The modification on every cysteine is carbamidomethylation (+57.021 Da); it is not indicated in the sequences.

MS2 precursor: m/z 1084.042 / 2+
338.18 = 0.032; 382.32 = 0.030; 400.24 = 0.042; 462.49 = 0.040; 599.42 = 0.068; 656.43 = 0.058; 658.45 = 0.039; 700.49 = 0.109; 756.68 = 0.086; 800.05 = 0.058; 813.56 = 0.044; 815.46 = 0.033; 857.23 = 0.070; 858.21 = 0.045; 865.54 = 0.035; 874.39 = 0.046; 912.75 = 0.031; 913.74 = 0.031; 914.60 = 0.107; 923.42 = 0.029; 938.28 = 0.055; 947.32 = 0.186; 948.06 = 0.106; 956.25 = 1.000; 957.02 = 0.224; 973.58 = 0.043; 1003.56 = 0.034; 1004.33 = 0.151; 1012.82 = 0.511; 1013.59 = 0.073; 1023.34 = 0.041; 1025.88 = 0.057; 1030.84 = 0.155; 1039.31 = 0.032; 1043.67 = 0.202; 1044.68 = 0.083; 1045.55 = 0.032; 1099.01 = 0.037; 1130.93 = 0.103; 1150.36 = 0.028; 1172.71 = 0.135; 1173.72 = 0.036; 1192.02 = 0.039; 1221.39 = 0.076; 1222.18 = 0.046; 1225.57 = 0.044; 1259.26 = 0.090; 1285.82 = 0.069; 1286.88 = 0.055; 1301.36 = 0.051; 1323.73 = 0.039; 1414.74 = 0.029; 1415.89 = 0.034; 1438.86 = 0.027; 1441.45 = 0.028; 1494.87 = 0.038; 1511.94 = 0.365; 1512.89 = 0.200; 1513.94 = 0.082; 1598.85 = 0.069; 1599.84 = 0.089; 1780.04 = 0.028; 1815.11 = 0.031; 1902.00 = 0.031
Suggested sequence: [+27.9949]-DIPTNSPELEETLTHTITK (confidence 85%)
PTMs: formylation on the N-terminus | Molecular formula: C93H151N23O36 | Theoretical neutral mass: 2166.0692 Da | Cleavages seen: 14 of 18 | Neutral mass: 2166.069 Da | Stretches of unproven order: P3-T4, T16-K19
Peak labels: y4 = 462.49, y5 = 599.42, y6 = 700.49, y7 = 813.56, y8 = 914.60, y9 = 1043.67, y10 = 1172.71, y11 = 1285.82, y12 = 1414.74, y13 = 1511.94, y13++ = 756.68, y14 = 1598.85, y14++ = 800.05, y15++ = 857.23, y17++ = 956.25, y18++ = 1012.82, b6 = 656.43, y13-NH3 = 1494.87, y17-H2O++ = 947.32, y18-H2O++ = 1003.56, b8-NH3 = 865.54, b17-H2O = 1902.00, a11 = 1225.57, y9 iso1 = 1044.68, y10 iso1 = 1173.72, y11 iso1 = 1286.88, y13 iso1 = 1512.89

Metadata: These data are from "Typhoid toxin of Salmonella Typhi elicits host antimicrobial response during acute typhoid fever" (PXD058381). The sample analysed here came from Homo sapiens. Recorded for this sample: material: blood plasma, immunodepleted of 14 abundant proteins. Enzyme: trypsin. Acquired on LTQ Orbitrap Elite with CID. Fragment tolerance: 0.5 m/z.